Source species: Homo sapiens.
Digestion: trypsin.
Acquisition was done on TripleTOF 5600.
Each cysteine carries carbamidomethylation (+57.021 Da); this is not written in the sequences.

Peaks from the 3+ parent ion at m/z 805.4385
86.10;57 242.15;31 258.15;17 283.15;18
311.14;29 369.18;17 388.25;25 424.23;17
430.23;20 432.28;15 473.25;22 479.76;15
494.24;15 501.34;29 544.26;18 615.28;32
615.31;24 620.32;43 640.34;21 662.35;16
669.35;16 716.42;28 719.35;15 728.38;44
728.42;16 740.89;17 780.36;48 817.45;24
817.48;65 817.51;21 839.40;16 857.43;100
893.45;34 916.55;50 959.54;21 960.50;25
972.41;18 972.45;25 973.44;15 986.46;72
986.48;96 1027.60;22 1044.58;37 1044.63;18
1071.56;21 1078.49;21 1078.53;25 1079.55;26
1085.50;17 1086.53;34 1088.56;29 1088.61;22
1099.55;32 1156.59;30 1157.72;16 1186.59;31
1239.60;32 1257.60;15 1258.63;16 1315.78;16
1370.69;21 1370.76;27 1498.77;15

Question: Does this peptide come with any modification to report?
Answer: None to report.

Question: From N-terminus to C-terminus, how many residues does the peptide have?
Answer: The peptide is 21 residues long.

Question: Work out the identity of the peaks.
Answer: 388.25 is y3 +LQK, 501.34 is y4 +I, 716.42 is y6 +SQ, 817.48 is y7 +T, 916.55 is y8 +V, 1044.63 is y9 +Q, 1315.78 is y12 +GTL, 430.23 is b3 +RCL, 544.26 is b4 +N, 615.31 is b5 +A, 728.38 is b6 +L, 857.43 is b7 +E, 986.48 is b8 +E, 1099.55 is b9 +L, 1156.59 is b10 +G, 1370.69 is b12 +TL, 1498.77 is b13 +Q, 893.45 is b16 2+ +VTS, 258.15 is y2-NH3, 1239.60 is b11-H2O, 620.32 is b11-H2O 2+, 740.89 is b13-H2O 2+, 1071.56 is a9, 242.15 is internal LQ, 86.10 is immonium L/I

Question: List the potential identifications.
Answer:
  RCLNALEELGTLQVTSQILQK (99%)

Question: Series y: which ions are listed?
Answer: y3, y4, y6, y7, y8, y9 and y12.

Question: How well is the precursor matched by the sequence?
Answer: Calculated m/z 805.4406 implies an error of -2.6 ppm.

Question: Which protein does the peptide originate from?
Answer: Hepatoma-derived growth factor-related protein 2 (HDGFL2, Q7Z4V5), residues 495 to 515.